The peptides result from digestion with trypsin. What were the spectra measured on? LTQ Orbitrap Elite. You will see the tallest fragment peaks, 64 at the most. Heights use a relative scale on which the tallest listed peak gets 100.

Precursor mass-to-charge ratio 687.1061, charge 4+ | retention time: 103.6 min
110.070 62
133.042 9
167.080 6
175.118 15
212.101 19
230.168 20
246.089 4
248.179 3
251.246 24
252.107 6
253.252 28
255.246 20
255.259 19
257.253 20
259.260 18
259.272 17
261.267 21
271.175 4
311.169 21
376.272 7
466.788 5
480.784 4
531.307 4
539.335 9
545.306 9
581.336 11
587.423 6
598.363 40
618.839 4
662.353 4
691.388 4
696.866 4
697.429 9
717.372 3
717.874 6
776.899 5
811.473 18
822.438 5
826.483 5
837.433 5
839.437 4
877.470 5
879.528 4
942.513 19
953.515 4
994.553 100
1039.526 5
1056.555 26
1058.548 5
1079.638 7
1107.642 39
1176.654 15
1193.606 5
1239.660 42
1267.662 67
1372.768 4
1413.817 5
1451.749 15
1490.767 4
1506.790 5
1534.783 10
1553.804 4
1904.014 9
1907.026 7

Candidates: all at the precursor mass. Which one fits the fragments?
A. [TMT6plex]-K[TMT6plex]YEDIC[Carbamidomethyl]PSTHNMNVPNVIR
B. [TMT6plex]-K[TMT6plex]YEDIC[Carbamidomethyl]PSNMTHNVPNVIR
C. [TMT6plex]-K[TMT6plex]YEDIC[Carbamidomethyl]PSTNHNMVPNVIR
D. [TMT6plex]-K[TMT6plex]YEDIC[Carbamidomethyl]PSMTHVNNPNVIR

Answer: A

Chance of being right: 0.99
Fragment ions: 110.07: immonium H, 133.04: immonium C(cam), 175.12: y(1), 212.10: internal-PN, 230.17: tag ion, 246.09: internal-NM, 252.11: internal-HN, 271.18: y(2)-NH3, 311.17: internal-NVP, 581.34: y(5)-NH3, 587.42: b(1), 598.36: y(5), 697.43: y(6), 717.37: b(8)-H2O++, 776.90: b(9)++, 811.47: y(7), 879.53: b(3), 942.51: y(8), 994.55: b(4), 1039.53: y(9)-NH3, 1056.56: y(9), 1079.64: a(5), 1107.64: b(5), 1193.61: y(10), 1267.66: b(6), 1451.75: b(8), 1534.78: b(9)-H2O